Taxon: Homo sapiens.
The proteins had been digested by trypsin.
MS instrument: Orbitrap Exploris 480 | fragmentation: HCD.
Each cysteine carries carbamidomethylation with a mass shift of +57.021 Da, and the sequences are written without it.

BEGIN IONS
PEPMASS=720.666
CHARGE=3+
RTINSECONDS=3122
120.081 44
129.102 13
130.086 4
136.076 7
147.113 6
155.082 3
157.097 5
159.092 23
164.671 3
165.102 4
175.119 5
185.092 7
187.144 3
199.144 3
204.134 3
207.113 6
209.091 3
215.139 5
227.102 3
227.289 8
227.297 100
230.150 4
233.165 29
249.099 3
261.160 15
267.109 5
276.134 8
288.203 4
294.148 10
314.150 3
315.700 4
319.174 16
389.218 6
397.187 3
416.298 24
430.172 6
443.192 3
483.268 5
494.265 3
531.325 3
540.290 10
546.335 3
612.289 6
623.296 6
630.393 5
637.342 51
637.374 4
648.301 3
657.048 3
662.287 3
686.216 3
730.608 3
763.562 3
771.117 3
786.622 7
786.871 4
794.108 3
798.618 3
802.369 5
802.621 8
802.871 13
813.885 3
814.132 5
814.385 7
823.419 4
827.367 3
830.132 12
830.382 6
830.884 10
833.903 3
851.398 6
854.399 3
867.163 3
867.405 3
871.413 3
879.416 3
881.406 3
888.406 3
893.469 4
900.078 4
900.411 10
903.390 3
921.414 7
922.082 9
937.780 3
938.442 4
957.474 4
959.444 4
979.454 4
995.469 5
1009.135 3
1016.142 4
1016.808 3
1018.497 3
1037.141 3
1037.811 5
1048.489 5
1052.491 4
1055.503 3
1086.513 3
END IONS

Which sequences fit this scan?
  YLQGM[Oxidation]LEAGEGGDWPGPGGPR, near certain

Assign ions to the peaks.
175.119: y1, 165.102: y3++, 483.268: y5, 540.290: y6, 637.342: y7, 319.174: y7++, 823.419: y8, 938.442: y9, 995.469: y10, 1052.491: y11, 851.398: b7, 979.454: b9, 921.414: y9-NH3, 136.076: immonium Y, 159.092: immonium W

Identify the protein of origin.
PDZ and LIM domain protein 4 (PDLIM4, P50479), residues 213 to 233.

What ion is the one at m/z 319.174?
The annotation at m/z 319.174 is y7++, which stands for the last 7 residues (PGPGGPR), charge 2+.

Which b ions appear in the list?
b7 and b9.

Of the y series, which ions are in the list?
y1, y3, y5, y6, y7, y8, y9, y10 and y11.